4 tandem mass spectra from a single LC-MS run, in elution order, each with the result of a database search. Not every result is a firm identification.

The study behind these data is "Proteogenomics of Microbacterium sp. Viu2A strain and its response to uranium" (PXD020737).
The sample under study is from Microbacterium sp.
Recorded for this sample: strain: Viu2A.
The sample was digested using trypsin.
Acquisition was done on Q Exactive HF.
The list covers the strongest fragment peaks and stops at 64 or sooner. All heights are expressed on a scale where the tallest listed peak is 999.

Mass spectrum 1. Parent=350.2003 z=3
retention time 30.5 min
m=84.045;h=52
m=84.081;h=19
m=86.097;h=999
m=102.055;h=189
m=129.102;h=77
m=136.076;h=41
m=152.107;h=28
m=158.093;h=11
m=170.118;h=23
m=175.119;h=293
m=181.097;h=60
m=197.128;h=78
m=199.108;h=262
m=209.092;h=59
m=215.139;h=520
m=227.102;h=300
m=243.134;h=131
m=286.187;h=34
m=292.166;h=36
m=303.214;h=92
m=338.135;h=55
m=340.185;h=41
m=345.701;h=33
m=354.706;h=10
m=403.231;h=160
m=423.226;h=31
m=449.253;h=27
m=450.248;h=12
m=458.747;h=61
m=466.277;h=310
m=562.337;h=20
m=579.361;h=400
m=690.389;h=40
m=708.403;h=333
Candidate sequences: {"LEPEIYKR selected as M+1": "99%"}
Intensity explained: 92% | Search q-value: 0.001
Fragment assignments:
84.045 imm E-H2O
84.081 imm K-NH3
86.097 imm L/I
102.055 imm E
136.076 imm Y
158.093 y(1)-NH3
175.119 y(1)
199.108 internal EP-CO
209.092 internal EP-H2O
215.139 a(2)
227.102 internal EP
243.134 b(2)
286.187 y(2)-NH3
292.166 internal YK
303.214 y(2)
340.185 b(3)
345.701 y(5)-H2O^2
354.706 y(5)^2
403.231 y(6)^2
449.253 y(3)-NH3
458.747 y(7)-H2O^2
466.277 y(3)
562.337 y(4)-NH3
579.361 y(4)
690.389 y(5)-H2O
708.403 y(5)

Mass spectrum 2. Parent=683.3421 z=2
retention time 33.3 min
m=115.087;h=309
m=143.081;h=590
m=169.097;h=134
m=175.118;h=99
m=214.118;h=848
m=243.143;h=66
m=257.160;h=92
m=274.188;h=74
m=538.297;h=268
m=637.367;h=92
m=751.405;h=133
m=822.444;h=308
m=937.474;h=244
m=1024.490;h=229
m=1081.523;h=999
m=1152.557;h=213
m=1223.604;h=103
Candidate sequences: {"AAAAGSDANVTYVR": "75%"}
Fragment assignments:
115.087 a(2)
143.081 b(2)
175.118 y(1)
214.118 b(3)
257.160 y(2)-NH3
274.188 y(2)
538.297 y(4)
637.367 y(5)
751.405 y(6)
822.444 y(7)
937.474 y(8)
1024.490 y(9)
1081.523 y(10)
1152.557 y(11)
1223.604 y(12)

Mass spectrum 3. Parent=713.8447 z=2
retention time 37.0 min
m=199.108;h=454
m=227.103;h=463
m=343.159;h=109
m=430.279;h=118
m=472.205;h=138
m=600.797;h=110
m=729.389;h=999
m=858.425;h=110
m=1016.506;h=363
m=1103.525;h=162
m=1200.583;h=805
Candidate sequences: {"PEPSSAEPSDLAAR": "90%"}
Intensity explained: 100% | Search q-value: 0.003
Fragment assignments:
199.108 a(2)
227.103 b(2)
343.159 internal PSSA
430.279 y(4)
472.205 internal PSSAE
600.797 y(12)^2
729.389 y(7)
858.425 y(8)
1016.506 y(10)
1103.525 y(11)
1200.583 y(12)

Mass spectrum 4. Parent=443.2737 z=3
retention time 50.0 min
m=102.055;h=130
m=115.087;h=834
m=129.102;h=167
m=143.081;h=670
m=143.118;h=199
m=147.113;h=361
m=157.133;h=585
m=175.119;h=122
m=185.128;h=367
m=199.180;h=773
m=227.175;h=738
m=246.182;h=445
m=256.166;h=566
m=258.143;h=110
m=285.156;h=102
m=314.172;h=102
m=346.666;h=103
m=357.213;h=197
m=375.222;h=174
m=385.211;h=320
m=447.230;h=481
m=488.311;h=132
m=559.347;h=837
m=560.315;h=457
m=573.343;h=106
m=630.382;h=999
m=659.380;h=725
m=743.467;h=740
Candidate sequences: {"AELKAALAALEVK selected as M+1": "50%", "AELKAALAAIEVK selected as M+1": "50%"}
Leucine and isoleucine cannot be told apart here.
Fragment assignments for the leading candidate:
102.055 imm E
129.102 y(1)-H2O
147.113 y(1)
246.182 y(2)
256.166 internal AAL
314.172 b(3)
357.213 y(3)-H2O
375.222 y(3)
385.211 internal AALE
488.311 y(4)
559.347 y(5)
630.382 y(6)
743.467 y(7)